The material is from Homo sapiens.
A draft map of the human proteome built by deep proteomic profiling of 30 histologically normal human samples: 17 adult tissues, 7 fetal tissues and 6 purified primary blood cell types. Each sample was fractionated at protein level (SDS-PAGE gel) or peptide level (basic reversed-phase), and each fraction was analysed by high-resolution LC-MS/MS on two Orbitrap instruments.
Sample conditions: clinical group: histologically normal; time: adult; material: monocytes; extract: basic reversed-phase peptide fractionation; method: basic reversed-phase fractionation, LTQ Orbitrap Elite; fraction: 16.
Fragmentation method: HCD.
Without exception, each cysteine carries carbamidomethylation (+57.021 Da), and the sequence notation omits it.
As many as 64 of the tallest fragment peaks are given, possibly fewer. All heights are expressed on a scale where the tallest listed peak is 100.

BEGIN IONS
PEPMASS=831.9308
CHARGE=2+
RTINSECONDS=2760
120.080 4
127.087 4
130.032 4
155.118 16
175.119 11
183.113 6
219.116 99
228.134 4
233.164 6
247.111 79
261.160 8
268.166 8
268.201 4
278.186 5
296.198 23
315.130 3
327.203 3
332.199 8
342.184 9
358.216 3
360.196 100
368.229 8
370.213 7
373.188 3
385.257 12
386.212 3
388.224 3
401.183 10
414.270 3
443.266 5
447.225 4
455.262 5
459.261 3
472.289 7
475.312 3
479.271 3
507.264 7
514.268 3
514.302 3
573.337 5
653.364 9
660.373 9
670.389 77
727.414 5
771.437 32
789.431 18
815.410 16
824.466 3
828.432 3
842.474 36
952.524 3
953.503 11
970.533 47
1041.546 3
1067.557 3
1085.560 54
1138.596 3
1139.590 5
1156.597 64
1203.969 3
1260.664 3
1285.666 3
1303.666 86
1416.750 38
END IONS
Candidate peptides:
1) M(+15.99)VLFADQATPTSPIR (0.99)
Elemental formula: C73H119N19O23S | Theoretical neutral mass: 1661.8447 Da | Bonds covered: 12 of 14 | From protein: Filamin-A (FLNA, P21333) | Position in protein: 849-863 | Measured neutral mass: 1661.847 Da | Stretches of unproven order: M1-V2, P13-I14
Peaks accounted for: immonium F at 120.080 | y1 at 175.119 | b2-CH4SO at 183.113 | a2 at 219.116 | LF-CO internal at 233.164 | b2 at 247.111 | LF internal at 261.160 | b3-CH4SO at 296.198 | ADQ internal at 315.130 | a3 at 332.199 | b3-H2O at 342.184 | b3 at 360.196 | y3-NH3 at 368.229 | y3 at 385.257 | b4-CH4SO at 443.266 | LFAD internal at 447.225 | y4-NH3 at 455.262 | y4 at 472.289 | a4 at 479.271 | b4 at 507.264 | b5-CH4SO at 514.302 | y5 at 573.337 | y6-NH3 at 653.364 | y6 at 670.389 | y7 at 771.437 | y8-H2O at 824.466 | y8 at 842.474 | y9-H2O at 952.524 | y9-NH3 at 953.503 | y9 at 970.533 | y10-H2O at 1067.557 | y10 at 1085.560 | y11-H2O at 1138.596 | y11 at 1156.597 | y12-H2O at 1285.666 | y12 at 1303.666 | y13 at 1416.750